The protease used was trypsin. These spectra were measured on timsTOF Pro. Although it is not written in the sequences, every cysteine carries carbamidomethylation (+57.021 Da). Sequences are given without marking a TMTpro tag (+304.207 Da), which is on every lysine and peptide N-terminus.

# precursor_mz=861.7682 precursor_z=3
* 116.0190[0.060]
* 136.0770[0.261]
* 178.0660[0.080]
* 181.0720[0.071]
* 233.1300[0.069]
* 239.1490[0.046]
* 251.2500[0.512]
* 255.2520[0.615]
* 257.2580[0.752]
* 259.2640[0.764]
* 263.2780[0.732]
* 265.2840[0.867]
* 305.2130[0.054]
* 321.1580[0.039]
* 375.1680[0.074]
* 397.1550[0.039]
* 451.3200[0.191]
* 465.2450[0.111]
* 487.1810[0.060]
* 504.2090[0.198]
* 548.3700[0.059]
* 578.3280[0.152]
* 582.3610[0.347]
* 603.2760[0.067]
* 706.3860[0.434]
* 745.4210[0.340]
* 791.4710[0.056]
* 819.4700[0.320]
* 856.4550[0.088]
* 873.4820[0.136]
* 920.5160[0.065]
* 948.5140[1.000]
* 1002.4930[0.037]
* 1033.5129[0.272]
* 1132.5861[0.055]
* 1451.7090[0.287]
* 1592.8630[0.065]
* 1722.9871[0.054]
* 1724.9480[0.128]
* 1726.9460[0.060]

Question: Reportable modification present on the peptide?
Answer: No modifications to list.

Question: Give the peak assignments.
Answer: y1+ (451.32); y2+ (582.36); y3+ (745.42); y4+ (873.48); y5+ (1033.51); y6+ (1132.59); b1+ (465.25); b2+ (578.33); b3+ (706.39); b4+ (819.47); b5+ (948.51); b9+ (1451.71); y4-NH3+ (856.46); a4+ (791.47); a5+ (920.52); int PYN (375.17); int EPYN (504.21); int PYNEV (603.28); immonium Y (136.08); cleaved tag (305.21)

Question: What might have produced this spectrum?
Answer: CLQLEPYNEVCQYMK (secure)

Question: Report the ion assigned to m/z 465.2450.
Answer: m/z: 465.2450 | Ion: b1+ | Description: the first residue (C), charge 1+

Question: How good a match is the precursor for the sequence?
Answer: 0.0 ppm, based on a calculated m/z of 861.7682.

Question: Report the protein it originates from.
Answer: Tetratricopeptide repeat domain 13 (Ttc13, A0A061IDV8), residues 363 to 377; number of other genes with the same peptide: 1.

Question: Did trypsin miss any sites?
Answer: No missed cleavages.